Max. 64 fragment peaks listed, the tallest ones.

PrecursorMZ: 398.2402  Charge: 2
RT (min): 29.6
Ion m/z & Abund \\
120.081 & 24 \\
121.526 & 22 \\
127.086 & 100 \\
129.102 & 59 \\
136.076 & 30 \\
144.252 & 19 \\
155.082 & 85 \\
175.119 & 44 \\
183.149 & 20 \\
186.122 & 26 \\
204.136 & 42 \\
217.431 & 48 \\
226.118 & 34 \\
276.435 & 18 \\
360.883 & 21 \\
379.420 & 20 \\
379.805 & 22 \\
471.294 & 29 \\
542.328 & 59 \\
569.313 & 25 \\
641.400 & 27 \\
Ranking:
#1 GPVAGPLGK - secure
Cleavages seen: 4 of 8; Specificity: one end was not made by the enzyme; Residues whose order the peaks leave open: G1-P2, G5-L7, G8-K9
Peak assignments:
y2	204.136
y5	471.294
y6	542.328
y7	641.400
b2	155.082
y1-18	129.102
y2-18	186.122
a2	127.086
int(AGP)	226.118

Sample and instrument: The sample: material: conidial surface peptides (trypsin shaving); medium: potato dextrose agar. The proteins were cleaved with trypsin. Source instrument: Q Exactive HF.